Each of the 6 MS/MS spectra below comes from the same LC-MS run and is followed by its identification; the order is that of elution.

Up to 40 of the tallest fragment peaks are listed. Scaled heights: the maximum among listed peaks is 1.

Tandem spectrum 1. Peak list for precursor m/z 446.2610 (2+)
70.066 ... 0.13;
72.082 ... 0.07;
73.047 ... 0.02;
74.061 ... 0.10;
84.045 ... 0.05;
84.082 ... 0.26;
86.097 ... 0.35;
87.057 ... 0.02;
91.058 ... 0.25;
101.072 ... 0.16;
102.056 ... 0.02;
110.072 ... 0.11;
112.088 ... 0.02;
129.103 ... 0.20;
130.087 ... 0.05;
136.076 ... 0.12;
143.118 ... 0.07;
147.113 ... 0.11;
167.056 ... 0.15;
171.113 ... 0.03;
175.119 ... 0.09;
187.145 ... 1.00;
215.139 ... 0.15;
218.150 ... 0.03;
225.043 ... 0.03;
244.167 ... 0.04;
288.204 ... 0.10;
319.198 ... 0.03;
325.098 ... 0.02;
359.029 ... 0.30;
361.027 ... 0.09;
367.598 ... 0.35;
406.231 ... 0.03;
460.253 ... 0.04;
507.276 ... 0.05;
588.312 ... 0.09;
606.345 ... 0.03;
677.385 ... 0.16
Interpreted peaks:
| m/z | ion |
|---|---|
| 147.11 | y1 |
| 218.15 | y2 |
| 319.20 | y3 |
| 406.23 | y4 |
| 507.28 | y5 |
| 606.35 | y6 |
| 677.39 | y7 |
| 215.14 | b2 |
| 129.10 | y1-H2O |
| 130.09 | y1-NH3 |
| 74.06 | a1 |
| 187.15 | a2 |
| 143.12 | int. AV-CO |
| 171.11 | int. AV |
| 72.08 | Imm-V |
| 84.08 | Imm-K-NH3 |
| 86.10 | Imm-L/I |
Sequence: TIAVTSTAK
Confidence: 99%
Other possibilities: -
Modified residues: none | Neutral mass: 890.507 Da

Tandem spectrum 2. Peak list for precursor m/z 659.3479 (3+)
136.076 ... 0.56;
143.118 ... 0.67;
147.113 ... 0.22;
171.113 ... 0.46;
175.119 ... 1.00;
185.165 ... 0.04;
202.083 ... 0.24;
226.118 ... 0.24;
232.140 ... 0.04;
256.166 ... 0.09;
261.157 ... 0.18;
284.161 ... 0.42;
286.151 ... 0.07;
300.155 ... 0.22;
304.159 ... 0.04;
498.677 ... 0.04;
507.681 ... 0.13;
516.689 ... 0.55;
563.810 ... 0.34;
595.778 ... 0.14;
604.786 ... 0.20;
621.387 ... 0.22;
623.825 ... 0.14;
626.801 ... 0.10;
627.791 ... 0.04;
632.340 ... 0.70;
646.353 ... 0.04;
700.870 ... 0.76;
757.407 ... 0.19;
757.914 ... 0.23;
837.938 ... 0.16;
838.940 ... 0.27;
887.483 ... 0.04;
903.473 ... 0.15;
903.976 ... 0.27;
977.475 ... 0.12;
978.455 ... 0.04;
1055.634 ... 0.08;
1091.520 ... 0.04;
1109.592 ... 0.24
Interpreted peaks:
| m/z | ion |
|---|---|
| 175.12 | y1 |
| 621.39 | y5 |
| 563.81 | y9++ |
| 632.34 | y10++ |
| 700.87 | y11++ |
| 757.41 | y12++ |
| 838.94 | y13++ |
| 903.47 | y14++ |
| 171.11 | b2 |
| 300.16 | b3 |
| 1109.59 | y9-NH3 |
| 623.83 | y10-NH3++ |
| 143.12 | a2 |
| 286.15 | int. ER |
| 136.08 | Imm-Y |
| 757.91 | y12++ 13C |
| 903.98 | y14++ 13C |
Sequence: GLEYLHHGYERPVIHR
Confidence: 99%
Other possibilities: -
Modified residues: none | Neutral mass: 1975.022 Da

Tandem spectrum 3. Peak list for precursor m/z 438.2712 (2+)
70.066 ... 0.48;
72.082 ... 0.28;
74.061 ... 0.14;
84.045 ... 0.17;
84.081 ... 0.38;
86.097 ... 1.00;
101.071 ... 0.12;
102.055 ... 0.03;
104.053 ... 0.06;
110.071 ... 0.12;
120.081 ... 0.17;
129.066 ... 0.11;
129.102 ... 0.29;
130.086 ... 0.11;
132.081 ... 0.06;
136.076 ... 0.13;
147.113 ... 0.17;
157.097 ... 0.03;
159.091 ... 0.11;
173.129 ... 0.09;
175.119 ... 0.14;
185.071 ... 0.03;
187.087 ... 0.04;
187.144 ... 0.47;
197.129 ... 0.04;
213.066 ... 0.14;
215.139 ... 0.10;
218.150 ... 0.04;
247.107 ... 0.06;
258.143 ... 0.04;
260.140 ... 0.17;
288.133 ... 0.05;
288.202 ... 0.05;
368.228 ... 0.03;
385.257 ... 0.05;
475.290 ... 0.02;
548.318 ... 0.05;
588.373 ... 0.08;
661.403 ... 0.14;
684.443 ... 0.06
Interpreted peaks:
| m/z | ion |
|---|---|
| 175.12 | y1 |
| 288.20 | y2 |
| 385.26 | y3 |
| 548.32 | y4 |
| 661.40 | y5 |
| 215.14 | b2 |
| 368.23 | y3-NH3 |
| 197.13 | b2-H2O |
| 74.06 | a1 |
| 187.14 | a2 |
| 70.07 | Imm-P |
| 86.10 | Imm-L/I |
| 136.08 | Imm-Y |
Sequence: TIIYPLR
Confidence: 99%
Other possibilities: -
Modified residues: none | Neutral mass: 874.528 Da

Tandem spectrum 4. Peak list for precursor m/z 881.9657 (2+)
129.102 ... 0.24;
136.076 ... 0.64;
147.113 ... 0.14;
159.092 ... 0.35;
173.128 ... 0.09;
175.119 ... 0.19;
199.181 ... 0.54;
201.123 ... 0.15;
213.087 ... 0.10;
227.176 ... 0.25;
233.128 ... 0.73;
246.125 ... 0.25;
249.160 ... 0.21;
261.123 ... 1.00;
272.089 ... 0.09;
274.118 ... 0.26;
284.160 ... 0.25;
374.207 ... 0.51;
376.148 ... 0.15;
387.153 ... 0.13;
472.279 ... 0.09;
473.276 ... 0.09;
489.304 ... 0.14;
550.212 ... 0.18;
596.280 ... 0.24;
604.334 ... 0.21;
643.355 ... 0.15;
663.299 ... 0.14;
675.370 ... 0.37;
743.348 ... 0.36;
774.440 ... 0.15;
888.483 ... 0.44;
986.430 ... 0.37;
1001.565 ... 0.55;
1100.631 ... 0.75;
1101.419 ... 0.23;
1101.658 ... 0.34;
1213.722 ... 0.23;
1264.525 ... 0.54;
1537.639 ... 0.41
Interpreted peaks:
| m/z | ion |
|---|---|
| 147.11 | y1 |
| 489.30 | y4 |
| 604.33 | y5 |
| 675.37 | y6 |
| 774.44 | y7 |
| 888.48 | y8 |
| 1001.57 | y9 |
| 1100.63 | y10 |
| 1213.72 | y11 |
| 387.15 | b4 |
| 550.21 | b5 |
| 663.30 | b6 |
| 129.10 | y1-H2O |
| 472.28 | y4-NH3 |
| 272.09 | b3-H2O |
| 374.21 | int. PYI |
| 473.28 | int. PYIV |
| 136.08 | Imm-Y |
Sequence: SSDPYIVLNVADQTLK
Confidence: 99%
Other possibilities: -
Modified residues: none | Neutral mass: 1761.917 Da

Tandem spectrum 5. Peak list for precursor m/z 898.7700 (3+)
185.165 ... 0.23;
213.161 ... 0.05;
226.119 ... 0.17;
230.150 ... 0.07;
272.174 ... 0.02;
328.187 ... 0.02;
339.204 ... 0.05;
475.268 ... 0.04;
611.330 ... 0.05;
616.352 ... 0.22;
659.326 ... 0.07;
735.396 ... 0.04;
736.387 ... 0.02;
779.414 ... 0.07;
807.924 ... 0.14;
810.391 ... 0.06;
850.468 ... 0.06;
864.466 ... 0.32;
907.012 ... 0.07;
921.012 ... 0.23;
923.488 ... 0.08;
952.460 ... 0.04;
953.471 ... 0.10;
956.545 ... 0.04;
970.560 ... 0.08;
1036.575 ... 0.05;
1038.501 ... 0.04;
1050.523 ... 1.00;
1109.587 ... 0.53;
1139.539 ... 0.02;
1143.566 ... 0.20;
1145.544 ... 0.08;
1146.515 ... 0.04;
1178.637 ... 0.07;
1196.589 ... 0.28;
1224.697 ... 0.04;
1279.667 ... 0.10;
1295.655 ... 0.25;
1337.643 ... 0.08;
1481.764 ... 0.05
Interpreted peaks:
| m/z | ion |
|---|---|
| 616.35 | y5 |
| 779.41 | y6 |
| 1038.50 | y9 |
| 1139.54 | y10 |
| 1337.64 | y12 |
| 213.16 | b2 |
| 328.19 | b3 |
| 185.17 | a2 |
Sequence: VLDFM[+15.9949]LGWHLEPTTSGDYPQIMK
Confidence: 90%
Other possibilities: -
Modified residues: oxidation on M5 | Neutral mass: 2693.288 Da

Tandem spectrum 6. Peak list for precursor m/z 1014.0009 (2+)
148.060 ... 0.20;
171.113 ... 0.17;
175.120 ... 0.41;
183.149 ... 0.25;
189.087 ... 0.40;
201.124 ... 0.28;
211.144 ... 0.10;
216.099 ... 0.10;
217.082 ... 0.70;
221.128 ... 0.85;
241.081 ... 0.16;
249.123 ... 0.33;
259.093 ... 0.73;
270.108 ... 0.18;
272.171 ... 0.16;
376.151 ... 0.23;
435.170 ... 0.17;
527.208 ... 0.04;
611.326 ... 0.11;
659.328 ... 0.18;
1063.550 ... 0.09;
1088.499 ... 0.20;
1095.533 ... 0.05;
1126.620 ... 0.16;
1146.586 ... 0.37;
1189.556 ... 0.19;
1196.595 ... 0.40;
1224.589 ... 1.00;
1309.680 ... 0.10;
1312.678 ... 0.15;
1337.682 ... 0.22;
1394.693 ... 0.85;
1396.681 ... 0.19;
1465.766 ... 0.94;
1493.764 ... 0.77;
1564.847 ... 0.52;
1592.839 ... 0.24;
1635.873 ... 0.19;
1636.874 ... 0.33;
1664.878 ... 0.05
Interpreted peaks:
| m/z | ion |
|---|---|
| 148.06 | y1 |
| 435.17 | y4 |
| 249.12 | b2 |
| 527.21 | b4 |
| 1095.53 | b9 |
| 1224.59 | b10 |
| 1337.68 | b11 |
| 1394.69 | b12 |
| 1493.76 | b13 |
| 1592.84 | b14 |
| 259.09 | y2-H2O |
| 221.13 | a2 |
| 1196.60 | a10 |
| 1309.68 | a11 |
| 1465.77 | a13 |
| 171.11 | int. IG |
| 189.09 | int. SE-CO |
| 217.08 | int. SE |
Sequence: TFYDLLERGEIGVVASEE
Confidence: 98%
Other possibilities: -
Modified residues: none | Neutral mass: 2025.987 Da

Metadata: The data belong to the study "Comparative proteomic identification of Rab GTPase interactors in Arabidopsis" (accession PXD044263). Sample organism: Arabidopsis thaliana. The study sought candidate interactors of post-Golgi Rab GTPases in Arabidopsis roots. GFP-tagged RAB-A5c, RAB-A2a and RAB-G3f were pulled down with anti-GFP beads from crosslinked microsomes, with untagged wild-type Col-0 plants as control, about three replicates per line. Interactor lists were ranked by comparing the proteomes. Sample details: strain: Col-0; material: roots; treatment: naphthyl acetic acid; dose: 5 µM; time: 3 days after treatment (17 days growth); medium: 0.3x Murashige and Skoog, 1% sucrose, liquid; extract: anti-GFP co-immunoprecipitation of crosslinked microsomes. Digestion: trypsin. Measurements were performed with Q Exactive as the instrument.